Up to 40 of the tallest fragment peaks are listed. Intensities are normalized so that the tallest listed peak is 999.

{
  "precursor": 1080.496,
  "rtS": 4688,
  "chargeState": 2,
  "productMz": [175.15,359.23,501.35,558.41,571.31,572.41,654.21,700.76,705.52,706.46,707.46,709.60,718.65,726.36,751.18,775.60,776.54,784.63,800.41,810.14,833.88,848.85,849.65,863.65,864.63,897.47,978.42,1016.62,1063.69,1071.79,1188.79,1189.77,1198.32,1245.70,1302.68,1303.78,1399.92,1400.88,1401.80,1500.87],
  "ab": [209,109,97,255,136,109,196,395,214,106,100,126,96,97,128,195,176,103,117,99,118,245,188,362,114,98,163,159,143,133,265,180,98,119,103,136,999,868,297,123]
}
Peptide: GEENDDTPGGPLDSAFGAAALR
Probability: 99%
PTMs: none; Calculated monoisotopic mass: 2158.9767 Da; Bonds covered: 12 of 21; Protein match: ER membrane protein complex subunit 2 (TGME49_267840, S8F224); Protein positions: 304-325; Observed mass: 2158.977 Da; Order taken from the database: G1-D6, P11-D13, A20-L21
Peak labels: y1 at 175.15, y3 at 359.23, y5 at 501.35, y6 at 558.41, y7 at 705.52, y8 at 776.54, y9 at 863.65, y12 at 1188.79, y13 at 1245.70, y14 at 1302.68, y15 at 1399.92, y15^2 at 700.76, y16 at 1500.87, y16^2 at 751.18, b9-H2O at 897.47, parent-H2O^2 at 1071.79, y7 iso1 at 706.46, y9 iso1 at 864.63, y12 iso1 at 1189.77, y15 iso1 at 1400.88

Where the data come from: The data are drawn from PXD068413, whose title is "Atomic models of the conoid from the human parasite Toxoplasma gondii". The analysed material came from Toxoplasma gondii. Protein cleavage by trypsin. The instrument was Orbitrap Eclipse. The fragment scans are low resolution (about ±0.5 m/z).